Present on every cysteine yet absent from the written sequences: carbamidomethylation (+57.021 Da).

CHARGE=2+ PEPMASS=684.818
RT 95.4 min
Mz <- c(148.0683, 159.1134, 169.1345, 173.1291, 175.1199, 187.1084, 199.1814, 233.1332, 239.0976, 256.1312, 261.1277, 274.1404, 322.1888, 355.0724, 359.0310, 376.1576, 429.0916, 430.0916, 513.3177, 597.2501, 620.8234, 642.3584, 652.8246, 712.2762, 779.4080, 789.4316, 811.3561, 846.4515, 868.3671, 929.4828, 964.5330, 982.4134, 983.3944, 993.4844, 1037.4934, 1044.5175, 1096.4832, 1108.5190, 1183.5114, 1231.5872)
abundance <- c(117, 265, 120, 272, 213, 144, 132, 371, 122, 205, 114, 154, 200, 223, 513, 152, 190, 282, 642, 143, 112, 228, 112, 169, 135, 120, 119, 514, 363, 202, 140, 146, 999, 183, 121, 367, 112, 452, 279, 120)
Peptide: SVSINGVDCDFR
Est. probability: 99%
Other contenders: none found
Chemical formula: C56H89N17O21S
Calculated monoisotopic mass: 1367.6140 Da
Cleavages seen: 9 of 11
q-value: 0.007
Source protein: Peptidase M1 leukotriene A4 hydrolase/aminopeptidase C-terminal domain-containing protein (ltah-1.2, O44183)
Residues: 68-79
Neutral mass: 1367.621 Da
Ions assigned:
159.1134: a2
175.1199: y1
187.1084: b2
256.1312: b3-H2O
274.1404: b3
322.1888: y2
597.2501: y4
712.2762: y5
811.3561: y6
868.3671: y7
982.4134: y8

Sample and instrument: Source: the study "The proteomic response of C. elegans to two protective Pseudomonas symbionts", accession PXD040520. The sample was obtained from Caenorhabditis elegans. Recorded for this sample: material: whole body; genotype: wild type; treatment: Pseudomonas lurida MYb11; time: 12 h post L4 (young adult); medium: peptone-free medium plates. Protease for the digest: trypsin. Instrument: Orbitrap Fusion Lumos, HCD.